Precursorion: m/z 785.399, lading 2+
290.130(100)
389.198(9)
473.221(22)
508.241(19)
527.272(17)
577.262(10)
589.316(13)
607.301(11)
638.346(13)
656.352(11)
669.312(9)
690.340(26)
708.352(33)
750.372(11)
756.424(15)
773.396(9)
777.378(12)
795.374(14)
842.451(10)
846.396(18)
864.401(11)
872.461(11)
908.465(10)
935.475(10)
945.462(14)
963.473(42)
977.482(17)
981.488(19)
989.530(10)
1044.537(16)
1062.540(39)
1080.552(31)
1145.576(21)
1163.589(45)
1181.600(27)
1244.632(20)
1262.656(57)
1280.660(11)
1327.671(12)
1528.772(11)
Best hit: SSGLYSLSSVVTVPSS
Confidence: 0.90
Mods: none | Elemental formula: C68H112N16O26 | Calculated monoisotopic mass: 1568.7934 Da | Bond coverage: 7 of 15 | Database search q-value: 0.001 | Observed mass: 1568.783 Da | Residues the ladder does not order: S1-Y5, S6-L7, S9-V10, P14-S16
Labelled peaks: y3 290.130, y4 389.198, y6 589.316, y11 1062.540, b5 508.241, b7 708.352, b8 795.374, b10 981.488, b11 1080.552, b12 1181.600, b13 1280.660, y11-H2O 1044.537, b6-H2O 577.262, b7-H2O 690.340, b8-H2O 777.378, b9-H2O 864.401, b10-H2O 963.473, b12-H2O 1163.589, b13-H2O 1262.656

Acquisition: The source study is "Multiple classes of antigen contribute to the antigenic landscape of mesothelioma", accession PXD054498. Derived from Homo sapiens. Conditions of this sample: material: pleural effusion cells; clinical group: epithelioid malignant pleural mesothelioma; extract: HLA class I peptides (W6/32 immunoprecipitation). Digestion enzyme: none used. MS instrument: Bruker Daltonics timsTOF series.